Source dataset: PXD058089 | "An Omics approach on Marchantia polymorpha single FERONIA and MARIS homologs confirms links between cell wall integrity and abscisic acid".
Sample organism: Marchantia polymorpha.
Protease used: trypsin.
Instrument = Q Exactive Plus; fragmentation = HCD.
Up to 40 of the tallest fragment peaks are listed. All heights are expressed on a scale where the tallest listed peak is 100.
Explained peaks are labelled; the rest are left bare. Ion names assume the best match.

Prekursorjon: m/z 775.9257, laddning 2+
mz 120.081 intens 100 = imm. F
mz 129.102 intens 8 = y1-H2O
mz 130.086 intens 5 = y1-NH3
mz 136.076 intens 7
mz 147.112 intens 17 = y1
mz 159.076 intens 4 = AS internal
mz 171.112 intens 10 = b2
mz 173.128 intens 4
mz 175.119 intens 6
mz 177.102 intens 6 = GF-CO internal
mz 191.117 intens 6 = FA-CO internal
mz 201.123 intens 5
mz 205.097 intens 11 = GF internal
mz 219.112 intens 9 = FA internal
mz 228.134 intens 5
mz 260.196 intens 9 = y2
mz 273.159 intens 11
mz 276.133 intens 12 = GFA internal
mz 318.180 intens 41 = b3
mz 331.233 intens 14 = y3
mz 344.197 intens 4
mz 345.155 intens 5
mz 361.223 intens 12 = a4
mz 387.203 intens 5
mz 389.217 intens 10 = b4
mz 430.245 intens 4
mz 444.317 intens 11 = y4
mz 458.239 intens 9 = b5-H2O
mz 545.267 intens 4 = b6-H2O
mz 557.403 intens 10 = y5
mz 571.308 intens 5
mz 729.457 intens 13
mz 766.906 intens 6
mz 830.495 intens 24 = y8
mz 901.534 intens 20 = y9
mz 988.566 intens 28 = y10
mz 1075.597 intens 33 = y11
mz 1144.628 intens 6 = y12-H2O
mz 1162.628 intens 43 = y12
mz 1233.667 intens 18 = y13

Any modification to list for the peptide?
No modifications to list.

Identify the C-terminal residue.
Lysine (K).

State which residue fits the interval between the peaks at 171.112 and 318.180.
The spacing of 147.068 matches phenylalanine (F), whose residue mass is 147.068.

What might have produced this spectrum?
{"LGFASSSATGDILAIK": "99%"}